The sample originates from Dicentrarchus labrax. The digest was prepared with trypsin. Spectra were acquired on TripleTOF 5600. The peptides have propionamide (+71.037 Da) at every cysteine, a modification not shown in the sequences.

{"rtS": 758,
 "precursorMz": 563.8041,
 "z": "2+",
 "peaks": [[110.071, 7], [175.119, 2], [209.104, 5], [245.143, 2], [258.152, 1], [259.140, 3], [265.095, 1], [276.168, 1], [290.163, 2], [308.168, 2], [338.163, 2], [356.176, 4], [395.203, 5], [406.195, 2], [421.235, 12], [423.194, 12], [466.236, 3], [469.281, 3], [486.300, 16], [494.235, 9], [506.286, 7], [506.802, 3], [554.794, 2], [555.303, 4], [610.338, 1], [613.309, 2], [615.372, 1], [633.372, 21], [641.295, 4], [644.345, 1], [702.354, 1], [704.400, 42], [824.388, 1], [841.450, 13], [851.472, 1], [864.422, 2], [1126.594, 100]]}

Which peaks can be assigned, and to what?
m/z 1126.59: parent
m/z 704.40: y6
m/z 633.37: y5
m/z 486.30: y4
m/z 841.45: y7
m/z 421.24: y7++
m/z 423.19: b4
m/z 494.24: b5
m/z 506.29: y9++
m/z 110.07: imm. H
m/z 395.20: a4
m/z 209.10: int. HA
m/z 641.30: b6
m/z 466.24: a5
m/z 259.14: y2-NH3
m/z 469.28: y4-NH3
m/z 554.79: parent-H2O++
m/z 308.17: int. GLH
m/z 175.12: y1
m/z 613.31: a6
m/z 258.15: y2-H2O
m/z 276.17: y2
m/z 615.37: y5-H2O

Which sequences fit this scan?
DGLHAFPITR
How sure: 99%

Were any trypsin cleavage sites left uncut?
None were missed.